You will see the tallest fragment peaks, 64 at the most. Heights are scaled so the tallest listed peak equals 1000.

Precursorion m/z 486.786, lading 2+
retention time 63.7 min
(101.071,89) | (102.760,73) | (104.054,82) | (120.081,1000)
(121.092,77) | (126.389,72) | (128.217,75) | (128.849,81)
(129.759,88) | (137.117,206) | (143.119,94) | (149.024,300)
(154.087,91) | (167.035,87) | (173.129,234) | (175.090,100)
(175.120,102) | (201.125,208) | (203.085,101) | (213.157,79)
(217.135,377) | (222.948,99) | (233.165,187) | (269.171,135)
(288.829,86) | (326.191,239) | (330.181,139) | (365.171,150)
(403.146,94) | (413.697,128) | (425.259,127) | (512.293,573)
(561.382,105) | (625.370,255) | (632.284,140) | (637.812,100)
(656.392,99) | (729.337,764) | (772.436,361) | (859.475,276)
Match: LSFISVGNK(+8)
P(correct): 99%
Mods: a heavy SILAC label on K9 | Explained intensity: 49% | Bond coverage: 7 of 8 | Protein match: Unconventional myosin-VI (MYO6, Q9UM54) | Measured neutral mass: 971.557 Da
Matched peaks: 120.081 = immonium F; 137.117 = y(1)-H2O+; 173.129 = a(2)+; 201.125 = b(2)+; 269.171 = y(2)+; 326.191 = y(3)+; 330.181 = b(3)-H2O+; 425.259 = y(4)+; 512.293 = y(5)+; 625.370 = y(6)+; 772.436 = y(7)+; 859.475 = y(8)+

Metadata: Sample: Homo sapiens. Digestion: trypsin. Instrument and fragmentation method: Q Exactive, HCD.